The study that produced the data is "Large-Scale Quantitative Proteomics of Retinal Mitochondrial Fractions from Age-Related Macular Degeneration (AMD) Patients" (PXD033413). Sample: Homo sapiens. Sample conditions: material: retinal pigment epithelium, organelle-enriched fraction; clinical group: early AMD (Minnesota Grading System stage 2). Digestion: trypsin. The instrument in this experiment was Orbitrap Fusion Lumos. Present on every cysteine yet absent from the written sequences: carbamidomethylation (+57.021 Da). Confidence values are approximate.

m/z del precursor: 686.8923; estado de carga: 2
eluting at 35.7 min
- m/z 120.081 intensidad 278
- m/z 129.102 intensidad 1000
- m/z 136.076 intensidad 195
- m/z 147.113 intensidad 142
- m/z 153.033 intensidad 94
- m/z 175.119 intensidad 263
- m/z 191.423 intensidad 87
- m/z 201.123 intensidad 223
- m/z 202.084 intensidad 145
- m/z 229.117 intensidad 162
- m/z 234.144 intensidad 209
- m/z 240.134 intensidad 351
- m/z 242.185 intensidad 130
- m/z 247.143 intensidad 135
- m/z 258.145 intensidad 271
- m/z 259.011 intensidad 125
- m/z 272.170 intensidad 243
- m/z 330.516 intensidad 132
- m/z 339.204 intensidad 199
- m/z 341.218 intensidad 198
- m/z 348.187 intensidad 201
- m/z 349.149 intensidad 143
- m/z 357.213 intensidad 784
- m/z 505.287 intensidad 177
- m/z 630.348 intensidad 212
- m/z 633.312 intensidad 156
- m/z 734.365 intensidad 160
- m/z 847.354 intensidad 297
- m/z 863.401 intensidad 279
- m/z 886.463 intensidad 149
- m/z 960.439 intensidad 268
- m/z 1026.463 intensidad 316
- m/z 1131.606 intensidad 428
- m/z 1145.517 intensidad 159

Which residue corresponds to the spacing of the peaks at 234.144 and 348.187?
The step is 114.043; asparagine (N) has residue mass 114.043 and matches it.

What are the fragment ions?
y1 147.113, y2 234.144, y3 348.187, y10 1131.606, y11^2 630.348, b2 242.185, b3 357.213, y1-18 129.102, y8-17 886.463, b3-18 339.204

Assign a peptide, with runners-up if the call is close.
1. LKDLQQSLVNSK 99%